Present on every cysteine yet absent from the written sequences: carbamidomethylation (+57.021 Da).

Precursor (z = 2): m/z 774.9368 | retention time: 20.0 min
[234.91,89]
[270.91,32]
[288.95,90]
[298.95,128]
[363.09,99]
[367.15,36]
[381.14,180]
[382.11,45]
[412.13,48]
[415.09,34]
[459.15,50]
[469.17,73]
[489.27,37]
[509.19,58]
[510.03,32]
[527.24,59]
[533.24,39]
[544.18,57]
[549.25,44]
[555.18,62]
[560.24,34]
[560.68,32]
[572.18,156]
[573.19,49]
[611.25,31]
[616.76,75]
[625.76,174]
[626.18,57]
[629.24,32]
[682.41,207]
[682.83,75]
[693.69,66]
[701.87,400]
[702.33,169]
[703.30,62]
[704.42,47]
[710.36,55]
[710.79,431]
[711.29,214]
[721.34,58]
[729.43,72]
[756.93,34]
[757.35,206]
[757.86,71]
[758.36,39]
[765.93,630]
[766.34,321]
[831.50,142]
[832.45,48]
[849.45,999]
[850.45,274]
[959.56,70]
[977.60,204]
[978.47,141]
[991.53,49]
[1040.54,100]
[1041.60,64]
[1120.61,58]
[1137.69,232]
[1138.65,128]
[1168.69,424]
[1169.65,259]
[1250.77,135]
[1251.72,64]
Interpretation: GQILCKPGSVKPHK
Conf.: firm
PTMs: only the fixed ones
Chemical formula: C68H117N21O18S
Monoisotopic mass: 1547.8606 Da
Precursor error: -1.0 ppm
Matched intensity: 66%
Bonds covered: 7 of 13
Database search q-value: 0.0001
Neutral mass: 1547.859 Da
Residues whose order the peaks leave open: G1-I3, P7-V10, P12-H13
Peak identities:
[234.91,89] ?
[270.91,32] ?
[288.95,90] ?
[298.95,128] b3
[363.09,99] y3-H2O
[367.15,36] ?
[381.14,180] y3
[382.11,45] y3 13C
[412.13,48] b4
[415.09,34] ?
[459.15,50] ?
[469.17,73] ?
[489.27,37] y9 2+
[509.19,58] y4
[510.03,32] ?
[527.24,59] ?
[533.24,39] ?
[544.18,57] a5
[549.25,44] ?
[555.18,62] b5-NH3
[560.24,34] ?
[560.68,32] ?
[572.18,156] b5
[573.19,49] b5 13C
[611.25,31] ?
[616.76,75] ?
[625.76,174] y11 2+
[626.18,57] ?
[629.24,32] ?
[682.41,207] b6-H2O or y12 2+
[682.83,75] ?
[693.69,66] ?
[701.87,400] b13 2+
[702.33,169] ?
[703.30,62] ?
[704.42,47] ?
[710.36,55] ?
[710.79,431] ?
[711.29,214] ?
[721.34,58] ?
[729.43,72] ?
[756.93,34] ?
[757.35,206] ?
[757.86,71] ?
[758.36,39] ?
[765.93,630] prec-H2O 2+
[766.34,321] ?
[831.50,142] y8-H2O
[832.45,48] ?
[849.45,999] y8
[850.45,274] y8 13C
[959.56,70] y9-H2O
[977.60,204] y9
[978.47,141] y9 13C
[991.53,49] ?
[1040.54,100] b10
[1041.60,64] b10 13C
[1120.61,58] y10-NH3
[1137.69,232] y10
[1138.65,128] y10 13C
[1168.69,424] b11
[1169.65,259] b11 13C
[1250.77,135] y11
[1251.72,64] y11 13C

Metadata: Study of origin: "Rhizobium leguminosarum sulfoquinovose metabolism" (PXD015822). Sampled organism(s): Rhizobium cf. leguminosarum. Recorded for this sample: material: whole cell lysate; treatment: sulfoquinovose. The enzyme used for digestion was trypsin. MS/MS on LTQ Orbitrap Elite, fragmentation by CID. Low-resolution MS/MS; allow 0.5 m/z on fragment masses.